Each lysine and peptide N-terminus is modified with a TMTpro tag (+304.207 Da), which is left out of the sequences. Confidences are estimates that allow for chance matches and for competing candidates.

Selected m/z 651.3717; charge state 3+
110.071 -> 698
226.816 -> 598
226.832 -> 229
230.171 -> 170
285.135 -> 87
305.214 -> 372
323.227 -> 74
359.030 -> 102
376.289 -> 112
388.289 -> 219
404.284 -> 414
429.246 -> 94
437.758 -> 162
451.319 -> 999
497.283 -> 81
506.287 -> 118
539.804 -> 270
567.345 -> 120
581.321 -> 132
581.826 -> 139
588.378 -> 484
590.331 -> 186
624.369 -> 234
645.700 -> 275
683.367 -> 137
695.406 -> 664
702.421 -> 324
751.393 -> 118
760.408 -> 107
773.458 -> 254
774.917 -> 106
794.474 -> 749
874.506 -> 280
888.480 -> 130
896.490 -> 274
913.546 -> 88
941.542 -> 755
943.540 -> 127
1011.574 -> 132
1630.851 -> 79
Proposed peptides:
#1 VYGAVFHTANHK	0.99
Modified residues: only the fixed ones | Elemental formula: C78[13C]14H140N20[15N]4O22 | Monoisotopic mass: 1951.0925 Da | Bonds covered: 11 of 11 | Protein match: Putative regulatory protein (Bd2879, Q6MJA2) | Species: Bdellovibrio bacteriovorus
Identified fragments:
m/z 451.319: y1
m/z 941.542: b6
m/z 794.474: b5
m/z 110.071: imm H
m/z 695.406: b4
m/z 588.378: y2
m/z 404.284: b1
m/z 305.214: whole tag
m/z 702.421: y3
m/z 874.506: y5
m/z 645.700: p-NH3 3+
m/z 539.804: b7 2+
m/z 773.458: y4
m/z 624.369: b3
m/z 590.331: b8 2+
m/z 437.758: y5 2+
m/z 581.826: b8-H2O 2+ 13C
m/z 581.321: b8-H2O 2+
m/z 1011.574: y6
m/z 567.345: b2
m/z 506.287: y6 2+
m/z 751.393: b11 2+
m/z 376.289: a1
m/z 774.917: y11 2+
m/z 429.246: y5-NH3 2+
m/z 913.546: a6
m/z 285.135: internal-FH
m/z 497.283: y6-H2O 2+

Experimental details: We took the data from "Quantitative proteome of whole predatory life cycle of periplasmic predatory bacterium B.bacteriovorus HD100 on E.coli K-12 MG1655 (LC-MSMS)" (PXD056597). Organism of origin: Bdellovibrio bacteriovorus HD100. Conditions of this sample: strain: HD100 and K-12 MG1655; material: cell pellet; genotype: wild type; medium: Ca/HEPES buffer. Digestion: trypsin. What were the spectra measured on? Orbitrap Fusion Lumos.